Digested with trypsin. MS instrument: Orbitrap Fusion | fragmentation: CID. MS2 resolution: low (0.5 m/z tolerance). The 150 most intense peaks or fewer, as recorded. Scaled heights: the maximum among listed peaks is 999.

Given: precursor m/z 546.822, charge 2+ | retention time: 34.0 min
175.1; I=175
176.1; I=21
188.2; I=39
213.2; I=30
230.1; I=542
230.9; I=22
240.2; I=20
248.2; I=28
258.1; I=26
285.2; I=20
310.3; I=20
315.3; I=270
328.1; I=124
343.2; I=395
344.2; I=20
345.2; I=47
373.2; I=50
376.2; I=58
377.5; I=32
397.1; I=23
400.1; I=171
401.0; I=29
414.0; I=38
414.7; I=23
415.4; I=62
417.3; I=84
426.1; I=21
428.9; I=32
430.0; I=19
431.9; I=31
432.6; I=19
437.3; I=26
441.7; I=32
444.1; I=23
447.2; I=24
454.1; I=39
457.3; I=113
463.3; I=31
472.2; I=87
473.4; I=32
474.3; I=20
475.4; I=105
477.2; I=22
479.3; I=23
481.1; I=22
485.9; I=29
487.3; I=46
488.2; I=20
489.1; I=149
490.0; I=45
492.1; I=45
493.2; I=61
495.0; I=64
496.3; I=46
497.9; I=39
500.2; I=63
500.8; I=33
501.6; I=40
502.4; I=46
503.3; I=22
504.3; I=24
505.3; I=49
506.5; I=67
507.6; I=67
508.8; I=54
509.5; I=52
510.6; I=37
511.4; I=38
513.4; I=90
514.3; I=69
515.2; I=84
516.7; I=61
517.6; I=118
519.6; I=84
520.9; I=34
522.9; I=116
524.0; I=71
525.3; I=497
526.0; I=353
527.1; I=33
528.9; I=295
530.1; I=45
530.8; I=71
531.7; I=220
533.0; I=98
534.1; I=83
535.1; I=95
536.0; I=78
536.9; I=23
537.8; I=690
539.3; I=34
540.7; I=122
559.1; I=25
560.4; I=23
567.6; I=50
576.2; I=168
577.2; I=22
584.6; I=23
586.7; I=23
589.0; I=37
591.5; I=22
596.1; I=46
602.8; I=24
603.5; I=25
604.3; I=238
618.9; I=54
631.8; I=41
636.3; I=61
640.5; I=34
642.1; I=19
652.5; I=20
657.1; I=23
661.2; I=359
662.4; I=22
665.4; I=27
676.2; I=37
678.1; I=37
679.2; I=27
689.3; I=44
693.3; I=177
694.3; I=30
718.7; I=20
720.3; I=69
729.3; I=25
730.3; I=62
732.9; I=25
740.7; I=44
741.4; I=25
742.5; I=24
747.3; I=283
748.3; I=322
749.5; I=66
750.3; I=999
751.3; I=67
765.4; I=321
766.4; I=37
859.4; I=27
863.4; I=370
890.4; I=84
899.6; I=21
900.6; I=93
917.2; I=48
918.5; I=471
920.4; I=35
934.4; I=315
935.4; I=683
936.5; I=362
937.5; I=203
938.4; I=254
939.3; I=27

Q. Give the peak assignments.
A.
m/z 175.1: y1 +R
m/z 345.2: y2 +K[+42.0106]
m/z 489.1: y4 +GS
m/z 636.3: y5 +F
m/z 693.3: y6 +G
m/z 750.3: y7 +G
m/z 343.2: b1 +[+229.1629]-L
m/z 400.1: b2 +G
m/z 457.3: b3 +G
m/z 604.3: b4 +F
m/z 661.2: b5 +G
m/z 748.3: b6 +S
m/z 918.5: b7 +K[+42.0106]
m/z 328.1: y2-NH3
m/z 472.2: y4-NH3
m/z 730.3: b6-H2O
m/z 315.3: a1
m/z 576.2: a4
m/z 890.4: a7
m/z 537.8: precursor-H2O 2+
m/z 401.0: b2 13C
m/z 473.4: y4-NH3 13C
m/z 490.0: y4 13C
m/z 662.4: b5 13C
m/z 694.3: y6 13C
m/z 749.5: b6 13C
m/z 751.3: y7 13C

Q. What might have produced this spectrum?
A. [+229.1629]-LGGFGSK[+42.0106]R
Chance of being right: 0.99

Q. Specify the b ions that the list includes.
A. b1, b2, b3, b4, b5, b6 and b7.

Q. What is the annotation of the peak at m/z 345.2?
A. The peak at m/z 345.2 is y2: the last 2 residues (KR), charge 1+.

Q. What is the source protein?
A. Chromodomain-helicase-DNA-binding protein 4 (CHD4, Q14839), residues 298 to 305.